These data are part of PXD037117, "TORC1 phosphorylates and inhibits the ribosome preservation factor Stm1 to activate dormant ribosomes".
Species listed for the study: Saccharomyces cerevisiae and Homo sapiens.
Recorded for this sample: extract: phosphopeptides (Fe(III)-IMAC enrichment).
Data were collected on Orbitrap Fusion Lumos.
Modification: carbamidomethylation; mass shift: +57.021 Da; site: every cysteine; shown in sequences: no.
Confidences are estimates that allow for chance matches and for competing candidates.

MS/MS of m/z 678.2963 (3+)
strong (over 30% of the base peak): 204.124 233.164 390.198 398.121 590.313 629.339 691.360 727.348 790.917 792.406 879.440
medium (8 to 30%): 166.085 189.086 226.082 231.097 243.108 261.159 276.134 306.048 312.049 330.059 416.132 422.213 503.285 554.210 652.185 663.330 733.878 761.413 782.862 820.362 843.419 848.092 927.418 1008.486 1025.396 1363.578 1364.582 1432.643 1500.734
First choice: IFQNPT[+79.9663]DEESTTSLNEK (firm, 99%)
Theoretical neutral mass: 2031.8674 Da
Precursor error: -0.2 ppm
Intensity explained: 51%
Cleavages seen: 8 of 16
Peak assignments: 189.086 ST internal, 233.164 a2, 243.108 QN internal, 261.159 b2, 276.134 FQ internal, 390.198 y3, 503.285 y4, 590.313 y5, 652.185 PT[+79.9663]DEE internal, 691.360 y6, 792.406 y7, 879.440 y8, 927.418 b8-98, 1008.486 y9, 1025.396 b8